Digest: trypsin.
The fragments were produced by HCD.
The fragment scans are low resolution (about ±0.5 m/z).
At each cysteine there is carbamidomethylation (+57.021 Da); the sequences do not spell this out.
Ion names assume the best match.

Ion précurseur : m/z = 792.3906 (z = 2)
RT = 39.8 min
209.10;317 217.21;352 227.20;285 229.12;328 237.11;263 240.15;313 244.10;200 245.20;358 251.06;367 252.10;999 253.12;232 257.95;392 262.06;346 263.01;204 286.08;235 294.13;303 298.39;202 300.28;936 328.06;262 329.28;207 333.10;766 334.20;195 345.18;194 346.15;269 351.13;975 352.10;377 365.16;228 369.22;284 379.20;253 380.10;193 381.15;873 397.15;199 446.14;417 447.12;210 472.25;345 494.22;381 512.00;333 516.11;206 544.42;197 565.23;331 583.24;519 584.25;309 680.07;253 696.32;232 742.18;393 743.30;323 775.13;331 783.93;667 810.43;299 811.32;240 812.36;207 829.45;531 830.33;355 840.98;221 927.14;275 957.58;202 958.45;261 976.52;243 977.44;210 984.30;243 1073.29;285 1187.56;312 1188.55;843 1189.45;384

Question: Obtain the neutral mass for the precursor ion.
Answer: From (m/z − 1.00728) × 2 we get 1582.767 Da.

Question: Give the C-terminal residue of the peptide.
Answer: It is lysine (K).

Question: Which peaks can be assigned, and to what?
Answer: 262.06 (y2 +DK); 333.10 (y3 +A); 446.14 (y4 +I); 583.24 (y5 +H); 696.32 (y6 +L); 810.43 (y7 +N); 957.58 (y8 +F); 1187.56 (y10 +DD); 397.15 (b4); 244.10 (y2-18); 209.10 (b2-18); 379.20 (b4-18); 494.22 (b5-18); 984.30 (b9-17); 369.22 (a4)

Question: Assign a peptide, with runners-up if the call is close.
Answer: EPAVDDFNLHIADK
P(correct): 99%